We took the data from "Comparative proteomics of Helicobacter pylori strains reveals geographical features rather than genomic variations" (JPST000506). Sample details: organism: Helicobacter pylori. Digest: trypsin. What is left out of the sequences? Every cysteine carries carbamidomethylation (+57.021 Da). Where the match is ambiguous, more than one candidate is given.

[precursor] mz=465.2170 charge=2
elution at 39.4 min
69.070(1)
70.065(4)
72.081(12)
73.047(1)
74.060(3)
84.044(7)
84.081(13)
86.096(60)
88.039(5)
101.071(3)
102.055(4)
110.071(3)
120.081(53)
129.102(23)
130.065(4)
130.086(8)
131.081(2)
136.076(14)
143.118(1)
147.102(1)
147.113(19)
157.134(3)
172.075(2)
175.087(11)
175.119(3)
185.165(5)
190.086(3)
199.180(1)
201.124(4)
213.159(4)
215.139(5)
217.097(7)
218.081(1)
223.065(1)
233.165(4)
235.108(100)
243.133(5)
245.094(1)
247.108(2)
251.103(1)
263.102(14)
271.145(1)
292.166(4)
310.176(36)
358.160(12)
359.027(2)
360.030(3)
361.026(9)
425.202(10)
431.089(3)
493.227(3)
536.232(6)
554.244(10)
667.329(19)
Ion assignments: 147.11 = y(1) +K; 310.18 = y(2) +Y; 425.20 = y(3) +D; 554.24 = y(4) +E; 667.33 = y(5) +L; 263.10 = b(2) +DF; 129.10 = y(1)-H2O; 130.09 = y(1)-NH3; 292.17 = y(2)-H2O; 536.23 = y(4)-H2O; 245.09 = b(2)-H2O; 88.04 = a(1); 235.11 = a(2); 215.14 = internal LE-CO; 243.13 = internal LE; 358.16 = internal LED; 84.04 = imm. E-H2O; 84.08 = imm. K-NH3; 86.10 = imm. L/I; 102.06 = imm. E; 120.08 = imm. F; 136.08 = imm. Y
Peptide call: DFLEDYK 99%
Monoisotopic mass: 928.4178 Da
Precursor mass error: +1.8 ppm
Share of listed intensity explained: 80%
Bond coverage: 5 of 6
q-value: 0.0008
Species: Helicobacter pylori
Observed mass: 928.419 Da
Residues the ladder does not order: D1-F2